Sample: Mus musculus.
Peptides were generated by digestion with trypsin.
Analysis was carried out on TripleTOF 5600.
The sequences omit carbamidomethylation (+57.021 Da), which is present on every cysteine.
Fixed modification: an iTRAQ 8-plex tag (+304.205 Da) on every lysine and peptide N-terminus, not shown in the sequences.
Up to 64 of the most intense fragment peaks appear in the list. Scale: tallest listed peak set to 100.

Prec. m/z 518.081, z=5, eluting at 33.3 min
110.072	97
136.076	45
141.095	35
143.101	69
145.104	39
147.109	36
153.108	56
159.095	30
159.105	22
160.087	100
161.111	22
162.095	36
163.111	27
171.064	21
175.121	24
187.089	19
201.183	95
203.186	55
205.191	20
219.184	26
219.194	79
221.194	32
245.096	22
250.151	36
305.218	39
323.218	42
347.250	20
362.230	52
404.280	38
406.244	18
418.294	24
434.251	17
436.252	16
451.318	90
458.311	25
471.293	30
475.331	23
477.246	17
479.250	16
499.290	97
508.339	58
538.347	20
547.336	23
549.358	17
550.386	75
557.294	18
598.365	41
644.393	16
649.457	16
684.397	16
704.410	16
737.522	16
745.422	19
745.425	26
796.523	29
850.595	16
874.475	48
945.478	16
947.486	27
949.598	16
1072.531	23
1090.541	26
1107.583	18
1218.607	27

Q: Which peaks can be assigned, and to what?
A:
- imm H, 110.07
- b2 2+, 250.15
- b1, 362.23
- y1, 451.32
- a2, 471.29
- b2, 499.29
- y2, 550.39
- b3, 598.37
- y3, 649.46
- b4, 745.43
- y4, 796.52
- b5, 874.48
- b7-H2O, 1072.53
- b7, 1090.54
- b8, 1218.61

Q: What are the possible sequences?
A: GHVFEESQVAGTPM(ox)FVVK (0.99)

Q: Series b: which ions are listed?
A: b1, b2, b3, b4, b5, b7 and b8.

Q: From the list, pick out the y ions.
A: y1, y2, y3 and y4.

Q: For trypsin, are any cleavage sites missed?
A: Missed sites: 0.